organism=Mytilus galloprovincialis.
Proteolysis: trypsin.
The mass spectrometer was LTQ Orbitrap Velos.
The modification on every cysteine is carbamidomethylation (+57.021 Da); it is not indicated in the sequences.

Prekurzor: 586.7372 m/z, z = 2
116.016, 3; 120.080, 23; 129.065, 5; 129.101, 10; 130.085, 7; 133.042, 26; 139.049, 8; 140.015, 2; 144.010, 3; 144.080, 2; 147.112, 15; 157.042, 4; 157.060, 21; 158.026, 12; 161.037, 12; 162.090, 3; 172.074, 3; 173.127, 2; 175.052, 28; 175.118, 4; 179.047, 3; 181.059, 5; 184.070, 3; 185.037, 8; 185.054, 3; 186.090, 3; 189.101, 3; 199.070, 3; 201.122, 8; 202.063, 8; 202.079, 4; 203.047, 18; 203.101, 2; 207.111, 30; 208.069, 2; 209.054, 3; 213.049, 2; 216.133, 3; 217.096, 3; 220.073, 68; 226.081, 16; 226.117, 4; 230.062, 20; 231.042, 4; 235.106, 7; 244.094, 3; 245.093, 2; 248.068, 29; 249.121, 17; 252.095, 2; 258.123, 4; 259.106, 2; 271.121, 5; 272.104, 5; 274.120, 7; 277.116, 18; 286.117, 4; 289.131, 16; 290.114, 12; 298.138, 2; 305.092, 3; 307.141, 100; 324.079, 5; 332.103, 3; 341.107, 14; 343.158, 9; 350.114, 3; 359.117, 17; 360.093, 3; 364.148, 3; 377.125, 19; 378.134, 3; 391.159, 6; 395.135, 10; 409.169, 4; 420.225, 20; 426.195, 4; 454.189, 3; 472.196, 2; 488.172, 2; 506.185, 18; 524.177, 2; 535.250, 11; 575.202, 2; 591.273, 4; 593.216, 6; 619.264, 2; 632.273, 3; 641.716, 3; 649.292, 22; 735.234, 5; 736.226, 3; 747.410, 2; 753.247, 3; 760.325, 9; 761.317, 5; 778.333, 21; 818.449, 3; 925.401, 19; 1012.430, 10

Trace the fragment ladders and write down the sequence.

The neutral mass calculated from the precursor m/z 586.7372 and charge 2+ is 1171.460 Da.

y ladder, read from the C-terminal end, beginning with water plus a proton (19.018):
y1 147.112: +128.094 = K
y2 307.141: +160.029 = C(+57.02)
y3 420.225: +113.084 = L/I
y4 535.250: +115.025 = D
y5 649.292: +114.042 = N
y6 778.333: +129.041 = E
y7 925.401: +147.068 = F
y8 1012.430: +87.029 = S
Difference between MH+ and the last y ion: 160.04 = C(+57.02)

b-ion ladder, read starting at the N-terminus, from a single proton (1.007):
b2 248.068: +247.061 = possibly C(+57.02) + S
b3 395.135: +147.067 = F
b4 524.177: +129.042 = E
b6 753.247: +229.070 = possibly D + N
From the end of the b ladder to the whole peptide (MH+, less water): 401.21 = an unresolved gap

Peptide: CSFENDLCK | calculated mass: 1171.464 Da. The ladders do not distinguish L from I.

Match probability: 99%
Ions assigned: 147.112 -> y1+ | 307.141 -> y2+ | 420.225 -> y3+ | 535.250 -> y4+ | 649.292 -> y5+ | 778.333 -> y6+ | 925.401 -> y7+ | 1012.430 -> y8+ | 248.068 -> b2+ | 395.135 -> b3+ | 524.177 -> b4+ | 753.247 -> b6+ | 129.101 -> y1-H2O+ | 130.085 -> y1-NH3+ | 289.131 -> y2-H2O+ | 290.114 -> y2-NH3+ | 760.325 -> y6-H2O+ | 377.125 -> b3-H2O+ | 735.234 -> b6-H2O+ | 133.042 -> a1+ | 220.073 -> a2+ | 207.111 -> int(SF-CO) | 217.096 -> int(SF-H2O) | 235.106 -> int(SF) | 249.121 -> int(FE-CO) | 259.106 -> int(FE-H2O) | 274.120 -> int(LC) | 277.116 -> int(FE) | 341.107 -> int(END-H2O) | 343.158 -> int(NDL) | 359.117 -> int(END) | 364.148 -> int(SFE) | 391.159 -> int(FEN) | 506.185 -> int(FEND) | 120.080 -> immonium F